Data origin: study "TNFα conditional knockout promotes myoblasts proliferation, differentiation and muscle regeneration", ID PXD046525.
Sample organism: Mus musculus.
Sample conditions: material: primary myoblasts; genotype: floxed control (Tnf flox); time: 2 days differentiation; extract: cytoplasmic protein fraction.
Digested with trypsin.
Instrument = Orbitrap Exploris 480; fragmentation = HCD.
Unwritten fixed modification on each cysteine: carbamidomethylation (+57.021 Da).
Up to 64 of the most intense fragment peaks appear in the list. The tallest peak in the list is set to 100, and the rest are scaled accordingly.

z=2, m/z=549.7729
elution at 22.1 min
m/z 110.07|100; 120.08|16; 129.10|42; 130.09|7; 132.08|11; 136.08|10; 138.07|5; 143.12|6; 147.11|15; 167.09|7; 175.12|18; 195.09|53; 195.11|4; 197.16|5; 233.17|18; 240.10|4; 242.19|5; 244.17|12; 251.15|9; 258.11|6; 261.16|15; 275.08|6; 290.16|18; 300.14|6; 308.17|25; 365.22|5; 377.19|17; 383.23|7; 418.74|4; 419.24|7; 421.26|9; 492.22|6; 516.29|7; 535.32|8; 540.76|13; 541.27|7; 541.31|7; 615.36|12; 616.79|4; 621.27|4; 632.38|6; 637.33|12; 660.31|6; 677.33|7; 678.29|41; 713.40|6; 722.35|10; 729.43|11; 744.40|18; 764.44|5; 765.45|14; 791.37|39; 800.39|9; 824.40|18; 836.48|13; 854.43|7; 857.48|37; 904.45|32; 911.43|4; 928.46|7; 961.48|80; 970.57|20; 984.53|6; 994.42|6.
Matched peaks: 110.07 (imm. H) | 167.09 (a2) | 175.12 (y1) | 195.09 (b2) | 290.16 (b3-H2O) | 308.17 (b3) | 377.19 (y3) | 421.26 (b4) | 492.22 (y4) | 540.76 (prec-H2O(2+)) | 621.27 (y5) | 678.29 (y6) | 722.35 (b7) | 791.37 (y7) | 904.45 (y8) | 961.48 (y9)
Best hit: HGLIGEDMAR
Chance of being right: 0.99
Mods: none | Error: +2.2 ppm | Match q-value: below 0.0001 | Source protein: Microtubule-actin cross-linking factor 1, isoforms 1/2/3/4 (Macf1, Q9QXZ0) | Observed mass: 1097.531 Da